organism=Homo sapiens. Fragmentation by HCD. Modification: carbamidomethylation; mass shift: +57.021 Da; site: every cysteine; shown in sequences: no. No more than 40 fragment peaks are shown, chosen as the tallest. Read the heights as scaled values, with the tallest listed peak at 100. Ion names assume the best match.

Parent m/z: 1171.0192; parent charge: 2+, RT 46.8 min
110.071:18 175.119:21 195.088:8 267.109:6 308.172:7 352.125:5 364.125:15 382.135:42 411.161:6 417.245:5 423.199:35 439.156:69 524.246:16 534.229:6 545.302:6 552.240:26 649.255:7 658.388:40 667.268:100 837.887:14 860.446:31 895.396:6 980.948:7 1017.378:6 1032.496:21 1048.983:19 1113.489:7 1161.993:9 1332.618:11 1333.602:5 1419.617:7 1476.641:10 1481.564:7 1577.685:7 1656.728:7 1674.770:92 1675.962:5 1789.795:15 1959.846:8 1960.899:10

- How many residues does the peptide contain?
  Its length is 21 residues.

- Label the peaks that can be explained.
  m/z 175.12: y1 +R
m/z 417.25: y3 +LE
m/z 545.30: y4 +Q
m/z 658.39: y5 +L
m/z 860.45: y7 +SD
m/z 1032.50: y9 +GD
m/z 1332.62: y11 +YH
m/z 1674.77: y15
m/z 837.89: y15²⁺
m/z 1789.80: y16 +D
m/z 895.40: y16²⁺
m/z 1048.98: y19²⁺ +HGI
m/z 382.14: b3 +DEH
m/z 439.16: b4 +G
m/z 552.24: b5 +I
m/z 667.27: b6 +D
m/z 364.13: b3-H2O
m/z 534.23: b5-H2O
m/z 649.26: b6-H2O
m/z 411.16: a4
m/z 524.25: a5
m/z 195.09: int(HG)
m/z 267.11: int(EH)
m/z 308.17: int(HGI)
m/z 423.20: int(HGID)
m/z 110.07: imm. H

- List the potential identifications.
  DEHGIDPTGSYHGDSDLQLER
Probability correct: 99%

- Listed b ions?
  b3, b4, b5 and b6.

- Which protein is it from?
  Tubulin beta-2A chain (TUBB2A, Q13885), residues 26 to 46; it is shared, with other genes numbering 1.

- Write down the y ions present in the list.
  y1, y3, y4, y5, y7, y9, y11, y15, y16 and y19.

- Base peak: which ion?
  The peak at m/z 667.268 is b6: the first 6 residues (DEHGID), charge 1+.